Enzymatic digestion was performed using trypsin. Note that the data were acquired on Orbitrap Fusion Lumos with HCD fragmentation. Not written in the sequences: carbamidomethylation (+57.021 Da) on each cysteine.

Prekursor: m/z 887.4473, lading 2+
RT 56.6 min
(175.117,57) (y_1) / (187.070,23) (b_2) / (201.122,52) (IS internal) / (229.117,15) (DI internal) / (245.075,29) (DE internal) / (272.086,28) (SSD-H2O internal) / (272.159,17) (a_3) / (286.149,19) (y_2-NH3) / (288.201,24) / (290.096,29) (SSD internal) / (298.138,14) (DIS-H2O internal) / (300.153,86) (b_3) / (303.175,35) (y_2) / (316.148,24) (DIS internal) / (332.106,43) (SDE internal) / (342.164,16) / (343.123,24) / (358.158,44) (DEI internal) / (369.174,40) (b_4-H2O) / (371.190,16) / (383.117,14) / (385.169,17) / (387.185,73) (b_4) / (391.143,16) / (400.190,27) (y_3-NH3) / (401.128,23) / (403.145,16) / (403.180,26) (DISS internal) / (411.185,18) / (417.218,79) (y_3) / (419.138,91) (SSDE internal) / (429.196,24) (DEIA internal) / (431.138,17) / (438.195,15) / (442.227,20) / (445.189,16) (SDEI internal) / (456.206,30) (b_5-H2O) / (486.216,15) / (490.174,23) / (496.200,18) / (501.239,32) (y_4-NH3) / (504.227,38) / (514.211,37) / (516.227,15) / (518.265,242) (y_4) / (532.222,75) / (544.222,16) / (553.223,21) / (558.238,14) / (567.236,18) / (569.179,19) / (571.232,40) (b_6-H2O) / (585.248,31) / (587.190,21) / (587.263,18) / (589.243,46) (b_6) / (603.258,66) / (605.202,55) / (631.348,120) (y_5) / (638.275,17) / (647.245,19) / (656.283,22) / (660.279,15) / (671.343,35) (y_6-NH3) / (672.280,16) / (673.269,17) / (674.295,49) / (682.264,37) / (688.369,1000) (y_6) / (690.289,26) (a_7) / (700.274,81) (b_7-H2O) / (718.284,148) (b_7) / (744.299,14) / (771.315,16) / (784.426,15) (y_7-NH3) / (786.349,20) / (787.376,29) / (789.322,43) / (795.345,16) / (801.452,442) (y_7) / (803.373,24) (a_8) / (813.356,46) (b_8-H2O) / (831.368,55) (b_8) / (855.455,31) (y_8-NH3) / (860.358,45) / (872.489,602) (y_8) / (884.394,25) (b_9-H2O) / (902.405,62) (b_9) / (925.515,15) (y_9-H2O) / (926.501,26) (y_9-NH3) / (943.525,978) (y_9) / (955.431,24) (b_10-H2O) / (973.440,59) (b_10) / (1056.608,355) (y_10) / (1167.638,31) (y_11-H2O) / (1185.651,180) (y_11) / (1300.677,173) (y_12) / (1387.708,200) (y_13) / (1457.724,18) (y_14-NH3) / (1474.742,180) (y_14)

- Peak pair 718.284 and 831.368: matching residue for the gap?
  Observed 113.084, residue mass 113.084, matched to leucine or isoleucine (L/I).

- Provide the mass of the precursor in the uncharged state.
  The neutral mass is 1772.880 Da, from (m/z − 1.00728) × 2.

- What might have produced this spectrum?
  ADISSDEIAAIGITNQR
Confidence in the match: high

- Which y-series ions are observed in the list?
  y1, y2, y3, y4, y5, y6, y7, y8, y9, y10, y11, y12, y13 and y14.

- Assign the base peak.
  mz=688.369; ion=y_6; description=the last 6 residues (GITNQR), charge 1+